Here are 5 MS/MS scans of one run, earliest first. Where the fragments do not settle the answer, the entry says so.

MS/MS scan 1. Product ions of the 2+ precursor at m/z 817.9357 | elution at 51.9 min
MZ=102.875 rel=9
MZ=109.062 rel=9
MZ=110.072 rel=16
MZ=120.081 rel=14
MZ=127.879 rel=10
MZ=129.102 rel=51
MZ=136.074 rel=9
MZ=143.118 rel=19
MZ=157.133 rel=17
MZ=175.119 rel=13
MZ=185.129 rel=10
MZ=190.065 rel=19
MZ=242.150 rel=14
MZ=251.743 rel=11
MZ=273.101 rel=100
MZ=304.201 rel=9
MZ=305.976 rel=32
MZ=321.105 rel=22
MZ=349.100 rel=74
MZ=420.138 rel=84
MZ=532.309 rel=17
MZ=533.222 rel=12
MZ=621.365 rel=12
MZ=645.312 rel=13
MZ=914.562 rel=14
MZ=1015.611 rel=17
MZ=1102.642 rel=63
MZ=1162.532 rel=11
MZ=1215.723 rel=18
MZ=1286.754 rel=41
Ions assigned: y5 = 532.309 | y9 = 914.562 | y10 = 1015.611 | y11 = 1102.642 | y12 = 1215.723 | y13 = 1286.754 | b2 = 349.100 | b3 = 420.138 | b4 = 533.222 | y1-H2O = 129.102 | a2 = 321.105 | internal-AL-CO = 157.133 | internal-AL = 185.129
Proposed peptide: C(cam)M(cam)ALSTAVLVGEAKK
Confidence: 30%
Runners-up: (cam)-C(cam)MALSTAVLVGEAKK, probability 5%; other, probability 65%

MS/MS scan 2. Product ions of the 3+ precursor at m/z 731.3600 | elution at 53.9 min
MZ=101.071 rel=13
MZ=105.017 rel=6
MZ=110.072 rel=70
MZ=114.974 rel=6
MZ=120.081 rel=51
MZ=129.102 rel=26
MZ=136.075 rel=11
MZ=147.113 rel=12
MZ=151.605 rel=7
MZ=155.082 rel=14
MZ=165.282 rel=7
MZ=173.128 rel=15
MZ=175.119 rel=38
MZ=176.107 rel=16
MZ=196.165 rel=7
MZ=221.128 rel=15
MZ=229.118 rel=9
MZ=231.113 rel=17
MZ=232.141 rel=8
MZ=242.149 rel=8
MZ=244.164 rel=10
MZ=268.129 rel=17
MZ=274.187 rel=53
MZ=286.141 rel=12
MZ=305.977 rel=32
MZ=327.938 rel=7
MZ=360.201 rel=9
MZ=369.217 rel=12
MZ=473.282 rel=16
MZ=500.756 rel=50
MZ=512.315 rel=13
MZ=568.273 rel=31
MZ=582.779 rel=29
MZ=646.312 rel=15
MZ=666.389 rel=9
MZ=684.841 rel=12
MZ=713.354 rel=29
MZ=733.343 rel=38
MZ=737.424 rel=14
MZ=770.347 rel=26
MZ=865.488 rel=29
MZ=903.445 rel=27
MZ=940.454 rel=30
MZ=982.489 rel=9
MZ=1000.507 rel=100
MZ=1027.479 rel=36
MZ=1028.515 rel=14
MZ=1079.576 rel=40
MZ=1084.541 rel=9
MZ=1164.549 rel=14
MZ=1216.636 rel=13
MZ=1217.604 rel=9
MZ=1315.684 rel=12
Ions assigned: y1 = 175.119 | y6 = 770.347 | y8 = 940.454 | y9 = 1027.479 | y10 = 1164.549 | y10^2 = 582.779 | y18^2 = 982.489 | b2 = 229.118 | b3 = 286.141 | b10 = 1028.515 | b3-H2O = 268.129 | b13-H2O^2 = 646.312 | internal-GLA = 242.149 | imm H = 110.072 | imm Y = 136.075
Proposed peptide: (fo)-ISGASEKDIVHSGLAYTMER
Confidence: 30%
Runners-up: IS(fo)GASEKDIVHSGLAYTMER, probability 10%; other, probability 60%

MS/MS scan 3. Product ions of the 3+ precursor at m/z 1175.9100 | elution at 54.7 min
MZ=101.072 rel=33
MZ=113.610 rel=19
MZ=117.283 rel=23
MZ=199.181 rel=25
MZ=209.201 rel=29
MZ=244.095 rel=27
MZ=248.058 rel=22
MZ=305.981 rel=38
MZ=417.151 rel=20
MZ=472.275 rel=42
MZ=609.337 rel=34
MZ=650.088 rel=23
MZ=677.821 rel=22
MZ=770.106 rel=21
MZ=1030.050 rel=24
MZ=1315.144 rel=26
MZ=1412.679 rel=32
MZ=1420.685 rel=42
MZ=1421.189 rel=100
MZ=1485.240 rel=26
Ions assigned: y4 = 472.275 | y5 = 609.337 | y23^2 = 1315.144 | y25^2 = 1421.189 | y27^2 = 1485.240 | y25-NH3^2 = 1412.679 | a2 = 199.181 | internal-QD = 244.095 | imm Q = 101.072
Proposed peptide: LLQDSGAPDGTLN(deam)IIHGQHEAVNFIC(cam)DHPDIK
Confidence: 25%
Runners-up: LLQDSGAPDGTLNIIHGQHEAVN(deam)FIC(cam)DHPDIK, probability 20%; LLQDSGAPDGTLNIIHGQ(deam)HEAVNFIC(cam)DHPDIK, probability 5%; other, probability 50%

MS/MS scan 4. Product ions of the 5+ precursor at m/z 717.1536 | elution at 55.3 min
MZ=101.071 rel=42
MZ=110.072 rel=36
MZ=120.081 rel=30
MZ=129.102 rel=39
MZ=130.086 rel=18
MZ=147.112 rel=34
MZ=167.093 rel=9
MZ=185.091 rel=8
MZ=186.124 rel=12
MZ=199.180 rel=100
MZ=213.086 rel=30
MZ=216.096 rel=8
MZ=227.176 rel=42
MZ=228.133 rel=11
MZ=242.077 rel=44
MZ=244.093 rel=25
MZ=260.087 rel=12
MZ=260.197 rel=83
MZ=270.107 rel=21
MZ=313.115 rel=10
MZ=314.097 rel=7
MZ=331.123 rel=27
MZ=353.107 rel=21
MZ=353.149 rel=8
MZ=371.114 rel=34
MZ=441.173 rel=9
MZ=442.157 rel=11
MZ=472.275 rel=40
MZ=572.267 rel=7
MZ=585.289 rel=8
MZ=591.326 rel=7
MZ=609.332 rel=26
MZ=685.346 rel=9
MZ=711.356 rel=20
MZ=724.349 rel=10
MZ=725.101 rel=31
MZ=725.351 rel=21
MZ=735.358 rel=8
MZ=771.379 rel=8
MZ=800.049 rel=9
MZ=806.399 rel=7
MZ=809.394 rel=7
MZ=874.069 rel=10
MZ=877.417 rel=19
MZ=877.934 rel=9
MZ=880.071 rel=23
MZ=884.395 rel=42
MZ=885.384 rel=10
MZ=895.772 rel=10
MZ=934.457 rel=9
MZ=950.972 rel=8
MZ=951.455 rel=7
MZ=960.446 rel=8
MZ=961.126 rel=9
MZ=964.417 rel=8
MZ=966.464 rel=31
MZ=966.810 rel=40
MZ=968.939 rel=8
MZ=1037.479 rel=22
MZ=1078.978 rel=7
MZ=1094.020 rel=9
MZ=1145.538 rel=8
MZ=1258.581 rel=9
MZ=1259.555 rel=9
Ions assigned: y1 = 147.112 | y2 = 260.197 | y4 = 472.275 | y5 = 609.332 | y6 = 724.349 | y7 = 884.395 | y10 = 1258.581 | y16^2 = 968.939 | y17^2 = 1037.479 | y18^2 = 1094.020 | y23^3 = 895.772 | y25^3 = 966.464 | b2 = 227.176 | b7 = 685.346 | y1-H2O = 129.102 | y1-NH3 = 130.086 | y5-H2O = 591.326 | y16-NH3^2 = 960.446 | a2 = 199.180 | internal-PD-CO = 185.091 | internal-PD = 213.086 | internal-SGA = 216.096 | internal-LN = 228.133 | internal-DSG-H2O = 242.077 | internal-QD = 244.093 | internal-DSG = 260.087 | internal-PDG = 270.107 | internal-QDS-H2O = 313.115 | internal-QDS = 331.123 | imm Q = 101.071 | imm H = 110.072 | imm F = 120.081
Proposed peptide: LLQDSGAPDGTLNIIHGQH(cam)EAVNFIC(cam)DHPDIK
Confidence: 20%
Runners-up: LLQDSGAPDGTLNIIHGQHE(cam)AVNFIC(cam)DHPDIK, probability 10%; LLQDSGAPDGTLNIIH(cam)GQHEAVNFIC(cam)DHPDIK, probability 5%; other, probability 65%

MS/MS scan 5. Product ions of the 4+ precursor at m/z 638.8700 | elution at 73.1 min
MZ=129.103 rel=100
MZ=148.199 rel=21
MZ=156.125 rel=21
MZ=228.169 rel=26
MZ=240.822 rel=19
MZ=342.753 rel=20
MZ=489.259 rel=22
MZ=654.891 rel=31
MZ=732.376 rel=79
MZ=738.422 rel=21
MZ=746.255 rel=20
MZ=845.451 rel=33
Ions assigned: y3 = 489.259 | y6 = 732.376 | y7 = 845.451 | b2 = 228.169 | b13^2 = 654.891
Proposed peptide: KVPEKMVVIGAGVIGVELGSVWQR with an M+1 precursor
Confidence: 60%
Runners-up: other, probability 40%

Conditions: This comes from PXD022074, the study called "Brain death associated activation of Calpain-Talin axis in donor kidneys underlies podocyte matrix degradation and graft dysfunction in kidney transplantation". Organism: Homo sapiens. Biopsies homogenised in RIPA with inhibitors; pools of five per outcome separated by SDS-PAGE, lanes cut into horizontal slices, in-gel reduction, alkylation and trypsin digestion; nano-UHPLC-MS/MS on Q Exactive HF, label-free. The sample: run type: fraction series; material: kidney cortex biopsy, pooled; fraction: gel slice 13. Digestion enzyme: trypsin. The mass spectrometer was Q Exactive HF.